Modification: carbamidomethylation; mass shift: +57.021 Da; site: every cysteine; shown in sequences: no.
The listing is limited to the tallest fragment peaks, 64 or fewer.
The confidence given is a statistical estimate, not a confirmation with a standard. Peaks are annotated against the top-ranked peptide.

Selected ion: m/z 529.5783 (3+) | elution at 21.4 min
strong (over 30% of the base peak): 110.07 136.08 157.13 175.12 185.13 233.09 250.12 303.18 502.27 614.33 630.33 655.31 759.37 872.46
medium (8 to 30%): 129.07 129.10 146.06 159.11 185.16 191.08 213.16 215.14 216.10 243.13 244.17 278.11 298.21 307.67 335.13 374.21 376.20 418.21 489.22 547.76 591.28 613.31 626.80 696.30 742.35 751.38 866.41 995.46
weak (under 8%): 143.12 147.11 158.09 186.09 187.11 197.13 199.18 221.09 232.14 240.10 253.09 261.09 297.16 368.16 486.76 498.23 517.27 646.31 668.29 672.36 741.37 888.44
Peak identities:
- y1, 175.12
- y2, 232.14
- y3, 303.18
- y4, 418.21
- y5, 517.27
- y6, 614.33
- y6 2+, 307.67
- y7, 751.38
- y7 2+, 376.20
- y8, 866.41
- y9, 995.46
- y9 2+, 498.23
- y10 2+, 547.76
- y11 2+, 591.28
- y12 2+, 626.80
- y13 2+, 655.31
- b2, 278.11
- b3, 335.13
- y1-NH3, 158.09
- y9-H2O 2+, 489.22
- y13-H2O 2+, 646.31
- b2-NH3, 261.09
- a2, 250.12
- internal-GA, 129.07
- internal-SV-CO, 159.11
- internal-SV, 187.11
- internal-PV, 197.13
- internal-GAS, 216.10
- internal-YG, 221.09
- internal-DH, 253.09
- immonium H, 110.07
- immonium Y, 136.08
Best match: NYGASVEDHPVDAGR
Probability: 99%
PTMs: none; Elemental formula: C66H99N21O25; Explained intensity: 52%; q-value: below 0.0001; Species: Myxococcus xanthus; Order not fixed by the main ion series: N1-Y2

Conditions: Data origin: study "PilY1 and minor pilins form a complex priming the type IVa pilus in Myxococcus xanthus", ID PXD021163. The sample was prepared from Myxococcus xanthus DK 1622. Recorded for this sample: strain: DK1622 derivative. Protease: trypsin. MS/MS acquired on Q Exactive.